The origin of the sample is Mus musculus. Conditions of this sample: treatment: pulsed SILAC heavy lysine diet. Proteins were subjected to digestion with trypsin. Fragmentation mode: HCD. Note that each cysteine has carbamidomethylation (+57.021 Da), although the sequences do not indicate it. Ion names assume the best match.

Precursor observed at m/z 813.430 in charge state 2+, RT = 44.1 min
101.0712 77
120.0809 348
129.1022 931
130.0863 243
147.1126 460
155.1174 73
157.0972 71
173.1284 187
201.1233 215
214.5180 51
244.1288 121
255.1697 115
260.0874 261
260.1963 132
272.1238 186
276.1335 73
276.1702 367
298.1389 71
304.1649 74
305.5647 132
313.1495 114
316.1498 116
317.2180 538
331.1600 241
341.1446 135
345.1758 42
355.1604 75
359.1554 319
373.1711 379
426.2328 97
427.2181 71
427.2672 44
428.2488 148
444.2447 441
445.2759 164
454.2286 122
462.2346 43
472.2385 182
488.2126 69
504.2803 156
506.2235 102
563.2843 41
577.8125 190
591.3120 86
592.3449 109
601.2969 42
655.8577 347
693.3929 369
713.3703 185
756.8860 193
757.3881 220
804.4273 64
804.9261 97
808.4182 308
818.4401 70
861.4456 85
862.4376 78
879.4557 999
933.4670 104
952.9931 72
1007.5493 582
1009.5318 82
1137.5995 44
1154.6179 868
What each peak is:
879.46	y(8)
129.10	y(1)-H2O
1154.62	y(10)
1007.55	y(9)
317.22	y(3)
147.11	y(1)
444.24	a(5)
373.17	b(4)
693.39	y(6)
276.17	internal FK
120.08	imm F
655.86	y(12) 2+
359.16	internal SDGV
808.42	y(7)
260.09	internal SDG
130.09	y(1)-NH3
757.39	y(14) 2+ isotope
201.12	b(2)
756.89	y(14) 2+
577.81	y(10) 2+
173.13	a(2)
272.12	internal DGV
713.37	y(13) 2+
472.24	b(5)
445.28	y(4)
504.28	y(9) 2+
428.25	y(4)-NH3
260.20	y(2)
454.23	b(5)-H2O
316.15	b(3)
592.34	y(5)
933.47	b(9)
804.93	precursor-H2O 2+ isotope
861.45	y(8)-H2O
101.07	imm Q
355.16	b(4)-H2O
304.16	internal GVF
276.13	internal FQ
157.10	internal GV
298.14	b(3)-H2O
818.44	b(8)
804.43	precursor-H2O 2+
427.27	y(4)-H2O
1137.60	y(10)-NH3
462.23	internal FKAD
601.30	b(6)-H2O
345.18	a(4)
Rank 1: LSDGVFKADTFQGLK (near certain, 99%)
Molecular formula: C74H116N18O23
Explained intensity: 87%
From protein: Prolargin (Prelp, Q9JK53)
Observed mass: 1624.845 Da